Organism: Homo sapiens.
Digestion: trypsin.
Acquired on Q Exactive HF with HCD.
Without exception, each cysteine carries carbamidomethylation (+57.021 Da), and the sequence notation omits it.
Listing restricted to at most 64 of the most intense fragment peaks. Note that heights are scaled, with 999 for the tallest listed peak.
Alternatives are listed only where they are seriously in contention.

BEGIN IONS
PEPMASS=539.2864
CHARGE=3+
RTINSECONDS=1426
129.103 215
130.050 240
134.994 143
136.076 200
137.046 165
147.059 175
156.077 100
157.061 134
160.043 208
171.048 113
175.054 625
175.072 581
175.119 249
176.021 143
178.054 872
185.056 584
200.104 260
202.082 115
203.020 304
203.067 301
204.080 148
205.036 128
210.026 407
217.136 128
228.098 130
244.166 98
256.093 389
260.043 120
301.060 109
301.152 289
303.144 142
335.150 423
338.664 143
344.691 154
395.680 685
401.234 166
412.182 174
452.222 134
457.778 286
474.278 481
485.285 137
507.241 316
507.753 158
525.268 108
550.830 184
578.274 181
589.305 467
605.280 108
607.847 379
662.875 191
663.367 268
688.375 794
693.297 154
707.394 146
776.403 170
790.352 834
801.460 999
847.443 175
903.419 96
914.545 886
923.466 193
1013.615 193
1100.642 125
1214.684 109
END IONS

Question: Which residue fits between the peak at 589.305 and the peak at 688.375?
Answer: The separation is 99.070, consistent with valine (V) at residue mass 99.068.

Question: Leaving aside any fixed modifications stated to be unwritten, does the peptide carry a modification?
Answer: None.

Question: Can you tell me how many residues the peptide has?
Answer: 15 residues long.

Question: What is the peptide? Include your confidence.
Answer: DSAQNSVIIVDKNGR - almost certain, 99%

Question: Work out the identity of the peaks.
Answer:
  175.072 a2+
  175.119 y1+
  185.056 b2-H2O+
  200.104 int AQ
  202.082 int NS
  203.067 b2+
  256.093 b3-H2O+
  301.152 int NSV
  344.691 y6++
  401.234 y7++
  457.778 y8++
  474.278 y4+
  550.830 y10++
  589.305 y5+
  607.847 y11++
  662.875 y12-H2O++
  663.367 y12-NH3++
  688.375 y6+
  707.394 y13++
  801.460 y7+
  914.545 y8+
  1013.615 y9+
  1100.642 y10+
  1214.684 y11+